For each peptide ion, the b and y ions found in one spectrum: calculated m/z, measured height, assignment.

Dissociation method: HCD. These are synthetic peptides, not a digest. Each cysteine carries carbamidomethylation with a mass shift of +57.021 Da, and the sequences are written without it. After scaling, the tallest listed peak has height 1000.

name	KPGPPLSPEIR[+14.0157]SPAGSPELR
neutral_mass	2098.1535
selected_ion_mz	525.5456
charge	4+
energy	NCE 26
711.89 -- 1000 <y13²⁺>
474.93 -- 960 <y13³⁺>
677.40 -- 390 <b7>
514.30 -- 380 <y4>
749.92 -- 380 <b15²⁺>
257.65 -- 340 <y4²⁺>
590.37 -- 270 <b6>
793.44 -- 270 <b16²⁺>
755.40 -- 260 <y14²⁺>
663.36 -- 160 <y12²⁺>
598.84 -- 150 <y11²⁺>
239.14 -- 140 <b5²⁺>
339.20 -- 120 <b7²⁺>
503.94 -- 120 <y14³⁺>
380.23 -- 110 <b4>
658.35 -- 100 <y6>
721.41 -- 90 <b14²⁺>
288.20 -- 80 <y2>
417.25 -- 50 <y3>
226.15 -- 40 <b2>
301.17 -- 40 <y5²⁺>
477.28 -- 30 <b5>
481.28 -- 30 <b14³⁺>
295.69 -- 20 <b6²⁺>
452.25 -- 20 <b9²⁺>
500.28 -- 20 <b15³⁺>
529.29 -- 20 <b16³⁺>
542.30 -- 20 <y10²⁺>
601.33 -- 20 <y5>
637.37 -- 20 <b12²⁺>
642.35 -- 20 <b19³⁺>
811.95 -- 20 <y15²⁺>
190.62 -- 10 <b4²⁺>
387.73 -- 10 <b8²⁺>
729.39 -- 10 <y7>
860.47 -- 10 <y16²⁺>
903.49 -- 10 <b9>

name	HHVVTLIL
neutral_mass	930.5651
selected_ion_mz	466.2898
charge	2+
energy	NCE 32
687.39 -- 1000 <b6>
132.10 -- 630 <y1>
275.13 -- 522 <b2>
574.31 -- 522 <b5>
245.19 -- 304 <y2>
374.19 -- 293 <b3>
473.26 -- 174 <b4>
800.48 -- 163 <b7>
287.66 -- 141 <b5²⁺>
237.13 -- 65 <b4²⁺>
344.20 -- 43 <b6²⁺>

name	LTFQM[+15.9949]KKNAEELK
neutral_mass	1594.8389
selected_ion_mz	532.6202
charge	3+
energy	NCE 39
147.11 -- 1000 <y1>
260.20 -- 720 <y2>
215.14 -- 330 <b2>
703.36 -- 320 <y6>
831.46 -- 260 <y7>
691.36 -- 230 <y11²⁺>
589.32 -- 210 <y5>
741.88 -- 200 <y12²⁺>
389.24 -- 130 <y3>
553.80 -- 130 <y9²⁺>
518.28 -- 120 <y4>
959.55 -- 120 <y8>
617.83 -- 80 <y10²⁺>
765.40 -- 60 <b6>
1106.59 -- 60 <y9>
604.31 -- 40 <b10²⁺>
1007.53 -- 40 <b8>
416.23 -- 30 <y7²⁺>
480.28 -- 30 <y8²⁺>
504.27 -- 30 <b8²⁺>
490.27 -- 20 <b4>